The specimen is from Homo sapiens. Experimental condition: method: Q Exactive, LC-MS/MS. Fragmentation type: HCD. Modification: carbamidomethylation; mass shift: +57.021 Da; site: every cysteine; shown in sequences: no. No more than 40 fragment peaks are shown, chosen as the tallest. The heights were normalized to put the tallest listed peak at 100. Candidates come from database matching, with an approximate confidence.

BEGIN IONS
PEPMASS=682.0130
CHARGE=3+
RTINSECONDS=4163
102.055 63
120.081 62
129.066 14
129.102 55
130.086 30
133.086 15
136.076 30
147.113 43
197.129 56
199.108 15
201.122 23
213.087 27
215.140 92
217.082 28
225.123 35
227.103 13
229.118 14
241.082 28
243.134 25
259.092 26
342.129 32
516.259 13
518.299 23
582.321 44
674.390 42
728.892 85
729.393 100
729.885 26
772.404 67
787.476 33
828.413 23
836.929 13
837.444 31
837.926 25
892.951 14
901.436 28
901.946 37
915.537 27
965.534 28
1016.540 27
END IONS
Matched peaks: 147.113 -> y1, 518.299 -> y4, 674.390 -> y6, 787.476 -> y7, 915.537 -> y8, 728.892 -> y13^2, 772.404 -> y14^2, 836.929 -> y15^2, 901.436 -> y16^2, 243.134 -> b2, 129.102 -> y1-H2O, 130.086 -> y1-NH3, 828.413 -> y15-NH3^2, 225.123 -> b2-H2O, 102.055 -> a1, 215.140 -> a2, 199.108 -> internal PE-CO, 201.122 -> internal SI, 217.082 -> internal ES, 227.103 -> internal PE, 241.082 -> internal EE-H2O, 259.092 -> internal EE, 342.129 -> internal PED, 729.393 -> y13^2 M+1
Call: ELEESPEDSIQLGVTRNK
Estimated confidence: 0.99
Modified residues: none; Molecular formula: C85H142N24O34; Explained intensity: 67%; Neutral mass: 2043.017 Da; Order not fixed by the main ion series: E1-L2, P6-I10, G13-V14, T15-N17